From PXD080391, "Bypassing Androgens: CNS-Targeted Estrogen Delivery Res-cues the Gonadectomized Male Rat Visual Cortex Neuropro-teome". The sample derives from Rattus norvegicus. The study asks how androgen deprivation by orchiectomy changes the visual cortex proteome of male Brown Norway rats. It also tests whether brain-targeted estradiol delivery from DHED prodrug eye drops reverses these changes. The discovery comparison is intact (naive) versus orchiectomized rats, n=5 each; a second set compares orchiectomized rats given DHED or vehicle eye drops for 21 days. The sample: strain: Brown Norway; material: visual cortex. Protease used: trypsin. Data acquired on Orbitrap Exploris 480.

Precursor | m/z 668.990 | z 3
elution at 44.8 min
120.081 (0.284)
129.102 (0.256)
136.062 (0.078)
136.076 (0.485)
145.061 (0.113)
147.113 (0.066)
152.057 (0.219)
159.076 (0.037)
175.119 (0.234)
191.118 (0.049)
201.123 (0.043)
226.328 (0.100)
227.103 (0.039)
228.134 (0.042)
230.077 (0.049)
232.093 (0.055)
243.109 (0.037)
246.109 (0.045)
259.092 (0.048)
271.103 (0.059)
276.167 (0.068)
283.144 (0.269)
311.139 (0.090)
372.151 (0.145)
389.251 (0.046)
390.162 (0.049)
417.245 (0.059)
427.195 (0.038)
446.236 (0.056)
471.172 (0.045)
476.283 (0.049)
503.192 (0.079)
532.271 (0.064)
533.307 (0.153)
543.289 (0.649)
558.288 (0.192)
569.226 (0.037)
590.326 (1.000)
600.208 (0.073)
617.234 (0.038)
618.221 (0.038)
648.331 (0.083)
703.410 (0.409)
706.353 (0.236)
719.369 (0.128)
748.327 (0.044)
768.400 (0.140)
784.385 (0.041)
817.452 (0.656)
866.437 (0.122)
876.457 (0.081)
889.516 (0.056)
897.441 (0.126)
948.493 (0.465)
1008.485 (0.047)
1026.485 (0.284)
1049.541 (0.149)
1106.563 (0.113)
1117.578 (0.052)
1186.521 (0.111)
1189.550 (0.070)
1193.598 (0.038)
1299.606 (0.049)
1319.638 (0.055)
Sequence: KGESGVPEEDTGLYPSSPR [90%]
PTMs: none
Molecular formula: C85H133N23O33
Intensity explained: 24%
Cleavages seen: 8 of 18
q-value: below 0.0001
Species: Rattus norvegicus
Measured neutral mass: 2003.948 Da
Stretches of unproven order: K1-V6, P7-E8, E9-T11, S16-P18
Peaks accounted for:
mz,ion
136.08,immonium Y
175.12,y1
446.24,y4
471.17,int. PEED
543.29,y5
558.29,b6
706.35,y6
784.39,b8
876.46,y8
1186.52,b12
1299.61,b13
Probably co-isolated: FYEEVHDLER [z=2] - b2 311.14, y3 417.25, y4 532.27, b4 569.23, y6 768.40, y7 897.44, y8 1026.49, y9 1189.55